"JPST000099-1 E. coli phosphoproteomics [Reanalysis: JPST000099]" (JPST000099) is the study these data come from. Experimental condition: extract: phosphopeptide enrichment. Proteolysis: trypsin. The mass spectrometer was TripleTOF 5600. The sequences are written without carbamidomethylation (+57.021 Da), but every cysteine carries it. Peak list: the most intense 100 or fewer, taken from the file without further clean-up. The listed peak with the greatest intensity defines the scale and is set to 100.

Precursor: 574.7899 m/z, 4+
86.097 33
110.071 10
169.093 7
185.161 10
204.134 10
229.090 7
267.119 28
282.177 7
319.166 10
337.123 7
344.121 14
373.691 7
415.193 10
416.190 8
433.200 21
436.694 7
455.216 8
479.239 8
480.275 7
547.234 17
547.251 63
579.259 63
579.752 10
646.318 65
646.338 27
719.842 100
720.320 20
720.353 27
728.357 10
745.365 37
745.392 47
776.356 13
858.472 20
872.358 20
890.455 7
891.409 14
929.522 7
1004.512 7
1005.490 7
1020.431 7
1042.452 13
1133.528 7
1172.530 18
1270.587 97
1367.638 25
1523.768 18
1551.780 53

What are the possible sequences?
HEGPEGAGHLGDLPALVVNNDGK [0.99]

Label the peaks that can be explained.
86.097 is imm. L/I | 110.071 is imm. H | 204.134 is y2 | 319.166 is y3 | 344.121 is internal-NND | 415.193 is y4-H2O | 433.200 is y4 | 436.694 is b9++ | 547.251 is y5 | 579.259 is b12++ | 646.318 is y6 | 719.842 is b15++ | 720.353 is y22+++ | 728.357 is y7-NH3 | 745.392 is y7 | 858.472 is y8 | 872.358 is b9 | 929.522 is y9 | 1042.452 is b11 | 1270.587 is b13 | 1367.638 is b14 | 1523.768 is a16 | 1551.780 is b16